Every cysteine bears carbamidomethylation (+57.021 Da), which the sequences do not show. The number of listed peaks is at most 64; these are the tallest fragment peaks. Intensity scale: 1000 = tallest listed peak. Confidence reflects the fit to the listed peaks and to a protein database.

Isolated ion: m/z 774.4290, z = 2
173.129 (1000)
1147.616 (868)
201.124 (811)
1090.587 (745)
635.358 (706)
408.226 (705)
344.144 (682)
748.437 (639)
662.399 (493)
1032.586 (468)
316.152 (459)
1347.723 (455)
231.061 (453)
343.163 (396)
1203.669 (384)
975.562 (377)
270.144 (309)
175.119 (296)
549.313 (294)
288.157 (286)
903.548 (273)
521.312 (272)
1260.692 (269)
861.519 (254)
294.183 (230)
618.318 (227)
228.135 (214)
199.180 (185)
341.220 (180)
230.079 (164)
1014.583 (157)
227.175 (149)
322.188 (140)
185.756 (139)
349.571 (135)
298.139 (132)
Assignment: SLSLDEQIINLFR (99%)
Theoretical neutral mass: 1546.8355 Da
Error: +5.1 ppm
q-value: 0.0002
Neutral mass: 1546.843 Da
Cleavage: one end was not made by the enzyme
Fragment annotation: 173.129 [a2], 175.119 [y1], 199.180 [II-CO internal], 201.124 [b2], 227.175 [II internal], 228.135 [IN internal], 270.144 [b3-H2O], 288.157 [b3], 298.139 [SLD-H2O internal], 316.152 [SLD internal], 322.188 [y2], 341.220 [IIN internal], 549.313 [y4], 662.399 [y5], 903.548 [y7], 1014.583 [y8-H2O], 1032.586 [y8], 1147.616 [y9], 1260.692 [y10], 1347.723 [y11]

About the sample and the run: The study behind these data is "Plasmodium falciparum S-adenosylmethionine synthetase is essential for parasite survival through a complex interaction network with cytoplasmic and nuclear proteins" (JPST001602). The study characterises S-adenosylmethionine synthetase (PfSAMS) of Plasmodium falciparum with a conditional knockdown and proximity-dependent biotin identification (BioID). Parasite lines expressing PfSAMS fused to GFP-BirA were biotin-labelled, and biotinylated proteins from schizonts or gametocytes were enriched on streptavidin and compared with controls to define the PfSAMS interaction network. Conditions of this sample: organism: Plasmodium falciparum; strain: NF54; extract: streptavidin pull-down of biotinylated proteins; method: nanoLC-MS/MS Orbitrap Exploris 480 DDA positive mode. Cleavage enzyme: trypsin. MS2 fragmentation method: HCD.